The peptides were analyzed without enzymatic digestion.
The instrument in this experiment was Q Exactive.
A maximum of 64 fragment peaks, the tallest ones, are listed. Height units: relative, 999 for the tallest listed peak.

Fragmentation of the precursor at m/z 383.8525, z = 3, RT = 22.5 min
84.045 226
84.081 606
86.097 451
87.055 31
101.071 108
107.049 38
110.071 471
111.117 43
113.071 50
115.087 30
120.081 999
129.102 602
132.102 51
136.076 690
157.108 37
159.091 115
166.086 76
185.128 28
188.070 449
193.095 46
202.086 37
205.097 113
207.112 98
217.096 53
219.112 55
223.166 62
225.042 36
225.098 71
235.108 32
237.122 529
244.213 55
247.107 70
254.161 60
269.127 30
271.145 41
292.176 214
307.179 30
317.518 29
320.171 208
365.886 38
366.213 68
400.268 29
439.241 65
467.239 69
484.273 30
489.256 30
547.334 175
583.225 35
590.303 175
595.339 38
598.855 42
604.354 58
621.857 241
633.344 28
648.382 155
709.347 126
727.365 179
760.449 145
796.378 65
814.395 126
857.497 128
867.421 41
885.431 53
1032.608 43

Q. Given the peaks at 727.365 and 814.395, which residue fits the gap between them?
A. A difference of 87.030 is observed; it matches serine (S), residue mass 87.032.

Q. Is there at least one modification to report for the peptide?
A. No.

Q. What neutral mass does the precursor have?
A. The neutral mass is 1148.536 Da, from (m/z − 1.00728) × 3.

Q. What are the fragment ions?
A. 205.10 y1 +W | 489.26 y3 +QR | 590.30 y4 +T | 727.37 y5 +H | 814.40 y6 +S | 885.43 y7 +A | 709.35 y5-H2O | 796.38 y6-H2O | 867.42 y7-H2O | 247.11 b2-H2O | 237.12 a2 | 84.05 immonium Q-NH3 | 101.07 immonium Q | 110.07 immonium H | 136.08 immonium Y | 159.09 immonium W

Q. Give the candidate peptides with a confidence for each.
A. TYASHTQRW
P(correct): 0.99

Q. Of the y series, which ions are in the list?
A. y1, y3, y4, y5, y6 and y7.

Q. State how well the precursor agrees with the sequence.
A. Since the calculated m/z is 383.8527, the error works out to -0.6 ppm.